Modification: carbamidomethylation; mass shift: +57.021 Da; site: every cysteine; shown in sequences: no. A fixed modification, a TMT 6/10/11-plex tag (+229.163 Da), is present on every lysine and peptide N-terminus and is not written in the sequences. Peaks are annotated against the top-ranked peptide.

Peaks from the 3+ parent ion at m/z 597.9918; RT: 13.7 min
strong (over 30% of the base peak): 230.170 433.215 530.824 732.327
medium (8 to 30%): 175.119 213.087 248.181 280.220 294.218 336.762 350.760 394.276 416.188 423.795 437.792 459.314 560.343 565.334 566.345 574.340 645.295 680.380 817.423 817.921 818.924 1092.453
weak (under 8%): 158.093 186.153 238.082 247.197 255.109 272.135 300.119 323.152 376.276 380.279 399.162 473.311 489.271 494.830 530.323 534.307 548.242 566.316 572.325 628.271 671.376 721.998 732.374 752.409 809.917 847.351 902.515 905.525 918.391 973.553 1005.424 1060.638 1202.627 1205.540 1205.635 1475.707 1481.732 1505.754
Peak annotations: 158.093 = y1-NH3 | 175.119 = y1 | 213.087 = int(PD) | 230.170 = whole tag | 272.135 = y2-NH3 | 294.218 = b1(2+) | 300.119 = int(DSP) | 323.152 = y6(2+) | 350.760 = b2(2+) | 394.276 = b3(2+) | 416.188 = y4-NH3 | 433.215 = y4 | 437.792 = b4(2+) | 473.311 = b5(2+) | 530.824 = b6(2+) | 548.242 = y5 | 565.334 = b7-H2O(2+) | 574.340 = b7(2+) | 628.271 = y6-NH3 | 645.295 = y6 | 671.376 = b9-H2O(2+) | 680.380 = b9(2+) | 732.327 = y7 | 752.409 = b11(2+) | 847.351 = y8 | 918.391 = y9 | 1005.424 = y10 | 1060.638 = b6 | 1092.453 = y11 | 1205.540 = y12
ID: KLSSADSPDSGNR
Assignment confidence: 0.99
Molecular formula: C68[13C]8H128N20[15N]2O27
Error: +0.4 ppm
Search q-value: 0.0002
Organism: Rattus norvegicus
Observed mass: 1790.954 Da
Order not shown by the fragments: S10-G11

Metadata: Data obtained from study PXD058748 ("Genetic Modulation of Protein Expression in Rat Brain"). This sample is of Rattus norvegicus origin. The sample: material: whole brain. The digest was prepared with trypsin. Fragment spectra were generated by HCD and measured on Orbitrap Fusion.